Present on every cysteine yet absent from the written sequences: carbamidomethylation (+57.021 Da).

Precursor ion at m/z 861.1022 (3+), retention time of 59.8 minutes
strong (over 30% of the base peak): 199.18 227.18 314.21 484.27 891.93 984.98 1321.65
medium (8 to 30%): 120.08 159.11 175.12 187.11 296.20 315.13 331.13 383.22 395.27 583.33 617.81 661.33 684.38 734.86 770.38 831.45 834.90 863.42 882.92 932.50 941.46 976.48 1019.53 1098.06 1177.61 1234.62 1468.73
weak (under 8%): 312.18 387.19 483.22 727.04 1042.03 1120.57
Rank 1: [+42.0106]-TSRLLSVGGEAFSGGTSTFTVTAHR [probable, 90%]
Mods: acetylation on the N-terminus
Theoretical neutral mass: 2580.2932 Da
Intensity explained: 92%
Backbone bonds with an ion: 20 of 24
From protein: Transmembrane protein 25 (TMEM25, Q86YD3)
Protein positions: 76-100
What each peak is:
- imm(F), 120.08
- SV-CO internal, 159.11
- y1, 175.12
- SV internal, 187.11
- LL-CO internal, 199.18
- LL internal, 227.18
- LLS-H2O internal, 296.20
- y2, 312.18
- LLS internal, 314.21
- GGEA internal, 315.13
- y3, 383.22
- y4, 484.27
- y5, 583.33
- y12^2, 617.81
- y13^2, 661.33
- y6, 684.38
- y14^2, 734.86
- y15^2, 770.38
- y7, 831.45
- y16^2, 834.90
- y17^2, 863.42
- y18-H2O^2, 882.92
- y18^2, 891.93
- y8, 932.50
- y19^2, 941.46
- y20-NH3^2, 976.48
- y20^2, 984.98
- y9, 1019.53
- y22^2, 1098.06
- y10, 1120.57
- y12, 1234.62
- y13, 1321.65
- y14, 1468.73

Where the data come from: Sample species: Homo sapiens. Note that fragmentation was by HCD.